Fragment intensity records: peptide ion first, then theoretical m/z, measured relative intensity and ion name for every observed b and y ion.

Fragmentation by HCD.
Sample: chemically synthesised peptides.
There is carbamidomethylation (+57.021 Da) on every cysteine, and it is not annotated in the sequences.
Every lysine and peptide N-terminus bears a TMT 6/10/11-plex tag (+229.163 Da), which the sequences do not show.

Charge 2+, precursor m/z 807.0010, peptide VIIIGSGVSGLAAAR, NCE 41
175.12	36	y1
246.16	4	y2
317.19	4	y3
329.24	100	b1
388.23	5	y4
442.32	81	b2
473.26	1	y11^2+
555.41	45	b3
558.34	6	y6
645.37	6	y7
668.49	15	b4
725.51	7	b5
744.44	2	y8
801.46	7	y9
812.54	5	b6
869.57	14	b7
888.49	7	y10
945.51	33	y11
968.63	5	b8
1055.67	2	b9
1058.60	27	y12
1112.69	5	b10
1171.68	22	y13
1225.77	1	b11
1284.76	23	y14

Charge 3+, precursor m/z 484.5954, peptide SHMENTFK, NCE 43
227.63	18	b2^2+
293.15	4	b3^2+
317.20	37	b1
357.68	7	b4^2+
376.28	48	y1
414.70	3	b5^2+
454.26	100	b2
523.34	26	y2
585.30	7	b3
624.39	7	y3
714.34	3	b4
738.43	4	y4
828.39	1	b5

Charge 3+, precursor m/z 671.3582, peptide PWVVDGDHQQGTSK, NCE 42
376.28	100	y1
463.31	48	y2
513.30	37	b2
564.36	15	y3
568.29	14	b8^2+
612.37	35	b3
621.38	42	y4
632.32	8	b9^2+
711.44	22	b4
749.44	21	y5
826.47	21	b5
877.49	5	y6
883.49	6	b6
998.51	48	b7
1186.60	9	y9

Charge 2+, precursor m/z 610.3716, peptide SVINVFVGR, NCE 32
175.12	53	y1
232.14	14	y2
317.20	39	b1
331.21	9	y3
416.27	43	b2
478.28	12	y4
529.35	31	b3
577.35	10	y5
643.40	98	b4
691.39	26	y6
742.47	100	b5
804.47	37	y7
889.53	58	b6
903.54	30	y8
988.60	19	b7
1045.62	21	b8